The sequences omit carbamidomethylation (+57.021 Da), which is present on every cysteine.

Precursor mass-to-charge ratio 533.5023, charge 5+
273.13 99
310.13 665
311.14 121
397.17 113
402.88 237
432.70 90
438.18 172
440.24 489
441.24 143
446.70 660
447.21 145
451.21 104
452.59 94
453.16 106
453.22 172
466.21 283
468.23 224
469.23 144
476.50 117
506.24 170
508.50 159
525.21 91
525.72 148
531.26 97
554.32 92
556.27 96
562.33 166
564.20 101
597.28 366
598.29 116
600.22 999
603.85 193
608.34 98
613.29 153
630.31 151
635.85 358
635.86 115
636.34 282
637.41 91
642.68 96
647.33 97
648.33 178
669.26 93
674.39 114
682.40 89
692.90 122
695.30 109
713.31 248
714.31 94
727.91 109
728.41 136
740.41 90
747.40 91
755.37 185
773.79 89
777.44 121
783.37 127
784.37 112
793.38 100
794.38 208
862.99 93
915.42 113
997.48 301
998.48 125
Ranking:
- LKELKNGRLAM[Oxidation]IAVLGFYFQHAK (0.90)
Mods: oxidation on M11
Formula: C124H199N33O30S
Matched intensity: 17%
Protein: Chloroplast light-harvesting complex I protein (Lhca9, A8HPE0)
Precursor neutral mass: 2662.475 Da
Residues the ladder does not order: L1-G7, R8-A10, I12-V14, G16-F17, F19-K23
Labelled peaks: 466.21: y_4-NH3 or b_4-H2O; 562.33: b_10++; 630.31: y_5; 635.85: b_11++; 727.91: b_13++ or b_19+++; 777.44: b_14++; 783.37: b_7; 793.38: y_6; 862.99: y_15++ or b_16++; 997.48: y_8; 998.48: y_8 13C

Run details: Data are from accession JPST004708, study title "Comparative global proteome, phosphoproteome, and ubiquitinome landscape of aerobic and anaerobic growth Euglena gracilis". The sample originates from Euglena gracilis. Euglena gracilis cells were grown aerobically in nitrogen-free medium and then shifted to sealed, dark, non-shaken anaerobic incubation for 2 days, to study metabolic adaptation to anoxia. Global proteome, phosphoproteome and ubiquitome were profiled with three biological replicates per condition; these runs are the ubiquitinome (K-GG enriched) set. Recorded for this sample: strain: NIES-48; material: cells; treatment: aerobic; medium: nitrogen-free modified Cramer-Myers medium pH 3.5; extract: K-epsilon-GG ubiquitin remnant peptide enrichment; method: timsTOF HT, 60 min gradient, DDA. Proteolysis: trypsin. Fragments were measured at unit resolution, so match them within 0.5 m/z.